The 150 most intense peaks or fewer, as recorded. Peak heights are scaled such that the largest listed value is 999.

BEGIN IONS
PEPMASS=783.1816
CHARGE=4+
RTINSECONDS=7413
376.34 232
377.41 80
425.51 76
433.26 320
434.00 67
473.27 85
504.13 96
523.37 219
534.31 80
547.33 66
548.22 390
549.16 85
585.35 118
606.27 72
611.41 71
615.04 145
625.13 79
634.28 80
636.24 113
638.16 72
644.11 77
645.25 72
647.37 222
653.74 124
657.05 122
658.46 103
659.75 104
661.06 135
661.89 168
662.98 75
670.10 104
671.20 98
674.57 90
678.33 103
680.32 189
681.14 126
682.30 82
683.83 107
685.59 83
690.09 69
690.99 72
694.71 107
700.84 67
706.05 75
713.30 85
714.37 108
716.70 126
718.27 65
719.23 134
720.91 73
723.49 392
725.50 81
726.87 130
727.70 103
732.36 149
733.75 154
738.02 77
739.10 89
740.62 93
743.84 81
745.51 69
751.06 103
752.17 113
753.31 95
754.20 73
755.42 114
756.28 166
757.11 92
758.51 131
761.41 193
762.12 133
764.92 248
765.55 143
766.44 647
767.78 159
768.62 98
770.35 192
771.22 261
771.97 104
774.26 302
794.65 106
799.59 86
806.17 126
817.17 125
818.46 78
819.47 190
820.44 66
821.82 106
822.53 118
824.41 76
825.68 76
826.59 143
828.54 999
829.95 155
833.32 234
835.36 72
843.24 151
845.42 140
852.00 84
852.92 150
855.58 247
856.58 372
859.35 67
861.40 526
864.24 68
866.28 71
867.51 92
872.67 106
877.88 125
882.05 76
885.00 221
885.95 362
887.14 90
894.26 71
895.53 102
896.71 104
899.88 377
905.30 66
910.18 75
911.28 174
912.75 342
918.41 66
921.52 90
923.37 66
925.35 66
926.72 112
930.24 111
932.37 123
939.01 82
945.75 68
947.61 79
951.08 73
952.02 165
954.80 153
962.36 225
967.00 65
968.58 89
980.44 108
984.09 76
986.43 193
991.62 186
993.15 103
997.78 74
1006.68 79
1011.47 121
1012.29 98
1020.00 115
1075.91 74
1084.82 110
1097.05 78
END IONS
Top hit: [+229.1629]-ILEPVAQQISHLVIMHEEGEVDGK[+229.1629]
Confidence: 99%
Molecular formula: C133[13C]8H231N33[15N]2O42S | Theoretical neutral mass: 3128.6946 Da | Explained intensity: 27% | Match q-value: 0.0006 | Protein match: Vinculin (Vcl, Q64727) | Protein positions: 12-35 | Taxon: Mus musculus | Specificity: one end was not made by the enzyme | Order not fixed by the main ion series: I1-E3, P4-Q7, Q8-I14, M15-H16, G19-E20
Peak labels: b(20)+++ = 828.54 | b(18)+++ = 766.44 | b(21)+++ = 861.40 | b(11)++ or b(17)+++ = 723.49 | y(3)+ = 548.22 | b(22)+++ = 899.88 | b(14)++ = 885.95 | y(2)+ = 433.26 | y(6)+ = 833.32 | y(1)+ = 376.34 | y(7)+ = 962.36 | y(4)+ = 647.37 | b(3)+ = 585.35 | b(16)++ = 1020.00 | b(17)++ = 1084.82 | b(7)+ = 980.44 | y(3)+ isotope = 549.16 | y(1)+ isotope = 377.41

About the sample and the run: Biological source: Mus musculus. Liver proteomes from male and female mice of 58 Collaborative Cross inbred strains were profiled to study genetic and sex regulation of protein abundance and map protein QTLs. Samples were multiplexed in twelve TMT11plex sets with a pooled reference channel, each fractionated before LC-MS/MS. Recorded for this sample: material: liver; strain: Collaborative Cross inbred strains (mixed); mixed: 10 Collaborative Cross mice of both sexes plus pooled reference channel. Digestion enzyme: trypsin. Acquired on Orbitrap Fusion Lumos with CID. Fragment tolerance: 0.5 m/z.